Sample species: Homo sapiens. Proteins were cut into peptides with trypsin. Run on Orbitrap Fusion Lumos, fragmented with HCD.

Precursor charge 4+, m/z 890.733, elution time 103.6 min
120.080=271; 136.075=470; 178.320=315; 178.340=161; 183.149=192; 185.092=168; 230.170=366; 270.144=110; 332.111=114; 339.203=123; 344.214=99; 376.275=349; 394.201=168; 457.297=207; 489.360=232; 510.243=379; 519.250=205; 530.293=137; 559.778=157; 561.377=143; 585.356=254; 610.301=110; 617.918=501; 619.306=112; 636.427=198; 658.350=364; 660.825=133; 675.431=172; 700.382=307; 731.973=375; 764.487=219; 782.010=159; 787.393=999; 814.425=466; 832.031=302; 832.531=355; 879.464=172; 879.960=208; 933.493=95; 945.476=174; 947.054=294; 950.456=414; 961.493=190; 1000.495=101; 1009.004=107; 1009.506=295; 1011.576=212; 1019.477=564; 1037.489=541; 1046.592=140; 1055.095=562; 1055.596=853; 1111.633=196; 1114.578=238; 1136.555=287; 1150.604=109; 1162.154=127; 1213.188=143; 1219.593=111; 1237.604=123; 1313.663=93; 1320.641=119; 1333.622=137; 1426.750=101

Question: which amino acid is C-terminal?
Lysine, K.

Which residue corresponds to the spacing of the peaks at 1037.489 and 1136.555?
It works out to 99.066, which fits valine (V) (residue mass 99.068).

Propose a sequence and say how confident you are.
[TMT6plex]-WGGQEYSVTTLSEDDTVLDLK[TMT6plex]QFLK[TMT6plex] (98%)

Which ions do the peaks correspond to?
120.080 (immonium F) | 136.075 (immonium Y) | 230.170 (cleaved tag) | 332.111 (internal SED) | 376.275 (y1) | 489.360 (y2) | 530.293 (b3) | 561.377 (y5++) | 617.918 (y6++) | 636.427 (y3) | 658.350 (b4) | 675.431 (y7++) | 731.973 (y8++) | 764.487 (y4) | 787.393 (b5) | 832.031 (y10++) | 832.531 (y10++ iso1) | 947.054 (y12++) | 950.456 (b6) | 1011.576 (y13++) | 1019.477 (b7-H2O) | 1037.489 (b7) | 1055.095 (y14++) | 1055.596 (y14++ iso1) | 1111.633 (y15++) | 1136.555 (b8) | 1162.154 (y16++) | 1219.593 (b9-H2O) | 1237.604 (b9) | 1320.641 (b10-H2O)
Another precursor seems to contribute: [TMT6plex]-NLQDNFQEDPIQMSMIIYSC[Carbamidomethyl]LK[TMT6plex]EER (4+), giving 457.297 (b2) | 585.356 (b3) | 700.382 (b4) | 814.425 (b5) | 961.493 (b6) | 1150.604 (y7) | 1313.663 (y8) | 1333.622 (b9) | 1426.750 (y9)